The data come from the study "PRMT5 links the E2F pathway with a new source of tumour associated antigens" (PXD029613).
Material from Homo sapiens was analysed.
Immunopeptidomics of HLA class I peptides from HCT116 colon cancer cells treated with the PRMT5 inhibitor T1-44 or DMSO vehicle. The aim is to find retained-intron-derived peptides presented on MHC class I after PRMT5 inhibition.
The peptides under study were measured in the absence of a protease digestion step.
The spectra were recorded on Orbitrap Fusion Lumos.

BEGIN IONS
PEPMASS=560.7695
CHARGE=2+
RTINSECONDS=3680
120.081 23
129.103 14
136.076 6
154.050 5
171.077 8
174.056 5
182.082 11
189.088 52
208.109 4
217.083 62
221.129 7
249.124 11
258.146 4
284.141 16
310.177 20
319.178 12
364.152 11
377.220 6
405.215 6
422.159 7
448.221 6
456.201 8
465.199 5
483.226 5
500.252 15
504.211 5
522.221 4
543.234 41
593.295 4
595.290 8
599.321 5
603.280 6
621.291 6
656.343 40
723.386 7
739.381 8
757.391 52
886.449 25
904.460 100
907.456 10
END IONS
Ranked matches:
1. SEFFKDGKY: near certain, 98%
PTMs: none | Calculated monoisotopic mass: 1119.5237 Da | Backbone bonds with an ion: 4 of 8 | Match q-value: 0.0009 | Observed mass: 1119.524 Da | Residues whose order the peaks leave open: S1-E2, F4-G7
Peak annotations:
120.081	imm F
136.076	imm Y
182.082	y1
189.088	a2
217.083	b2
310.177	y2
364.152	b3
448.221	int FKDG
465.199	y4-NH3
593.295	y5-NH3
739.381	y6-H2O
757.391	y6
886.449	y7-H2O
904.460	y7